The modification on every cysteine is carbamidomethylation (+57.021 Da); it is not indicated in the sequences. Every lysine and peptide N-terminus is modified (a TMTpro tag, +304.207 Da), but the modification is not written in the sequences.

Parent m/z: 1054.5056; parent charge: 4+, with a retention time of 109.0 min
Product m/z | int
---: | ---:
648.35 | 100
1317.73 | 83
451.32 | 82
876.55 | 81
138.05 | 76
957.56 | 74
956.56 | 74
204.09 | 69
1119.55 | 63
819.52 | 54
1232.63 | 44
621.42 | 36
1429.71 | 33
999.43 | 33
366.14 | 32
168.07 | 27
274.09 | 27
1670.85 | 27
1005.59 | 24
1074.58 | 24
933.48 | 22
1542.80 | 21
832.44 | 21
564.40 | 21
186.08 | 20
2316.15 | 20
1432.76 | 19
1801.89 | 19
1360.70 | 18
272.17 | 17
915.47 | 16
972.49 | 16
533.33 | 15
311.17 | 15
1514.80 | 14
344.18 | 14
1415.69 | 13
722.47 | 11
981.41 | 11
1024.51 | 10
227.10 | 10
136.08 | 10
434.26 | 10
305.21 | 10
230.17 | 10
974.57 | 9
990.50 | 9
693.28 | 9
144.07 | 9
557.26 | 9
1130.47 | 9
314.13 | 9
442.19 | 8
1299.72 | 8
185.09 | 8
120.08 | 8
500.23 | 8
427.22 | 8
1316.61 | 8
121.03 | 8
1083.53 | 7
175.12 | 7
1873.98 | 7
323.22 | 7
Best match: EVDPSTGELQS[+79.9663]LQMPESEGPSSLDPSQEGPTGLK - 90%
Modifications: phosphorylation on S11 | Molecular formula: C163[13C]14H287N40[15N]4O69PS | Monoisotopic mass: 4214.0111 Da | Share of listed intensity explained: 58% | Cleavages seen: 20 of 33 | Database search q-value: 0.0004 | Protein: Sequestosome-1 (Sqstm1, O08623) | Residues: 344-377
Peak labels: 451.32: y1, 564.40: y2, 621.42: y3, 722.47: y4, 819.52: y5, 876.55: y6, 1005.59: y7, 1317.73: y10, 1432.76: y11, 1873.98: y16, 2316.15: y20, 434.26: b1, 533.33: b2, 648.35: b3, 832.44: b5, 933.48: b6, 990.50: b7, 1119.55: b8, 1232.63: b9, 1360.70: b10, 1299.72: y10-H2O, 915.47: b6-H2O, 972.49: b7-H2O, 1429.71: b11-H3PO4, 1542.80: b12-H3PO4, 1670.85: b13-H3PO4, 1801.89: b14-H3PO4, 185.09: int. PS, 227.10: int. PE, 314.13: int. PES, 442.19: int. PSQE, 500.23: int. PSSLD, 305.21: cleaved tag

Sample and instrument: The sample is from Rattus norvegicus. Digestion of the proteins employed trypsin. The instrument was Q Exactive HF.